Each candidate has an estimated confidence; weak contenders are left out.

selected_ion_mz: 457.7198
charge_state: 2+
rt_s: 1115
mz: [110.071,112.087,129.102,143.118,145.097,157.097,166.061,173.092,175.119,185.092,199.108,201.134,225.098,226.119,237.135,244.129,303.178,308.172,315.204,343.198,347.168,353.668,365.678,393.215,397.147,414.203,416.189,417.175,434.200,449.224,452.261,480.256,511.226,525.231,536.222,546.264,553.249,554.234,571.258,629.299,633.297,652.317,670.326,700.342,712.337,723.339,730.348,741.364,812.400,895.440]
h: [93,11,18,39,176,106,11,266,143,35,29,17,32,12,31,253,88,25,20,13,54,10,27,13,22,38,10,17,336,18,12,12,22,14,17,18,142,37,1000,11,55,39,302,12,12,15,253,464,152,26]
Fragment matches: 730.348: y7, 175.119: y1, 157.097: a2, 303.178: y2, 633.297: y6, 414.203: y8 2+, 185.092: b2, 365.678: y7 2+, 546.264: y5, 712.337: y7-H2O, 112.087: imm(R-NH3)
Ranking:
1) SPPSGADQR - 0.99
PTMs: none; Intensity explained: 17%; Observed mass: 913.425 Da
Apparently also in the isolation window: TAAVHSGDR/2 at m/z 457.23, with 173.092: b2, 244.129: b3, 343.198: b4, 347.168: y3, 434.200: y4, 480.256: b5, 571.258: y5, 670.326: y6, 741.364: y7, 812.400: y8

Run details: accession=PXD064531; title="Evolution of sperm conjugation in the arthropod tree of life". Conditions of this sample: organism: Cuerna striata; material: spermatostyles (pooled from several males); extract: SDS-PAGE gel slice, in-gel tryptic digest; fraction: gel slice 2. enzyme=trypsin. Note that the instrument was Orbitrap Fusion Lumos.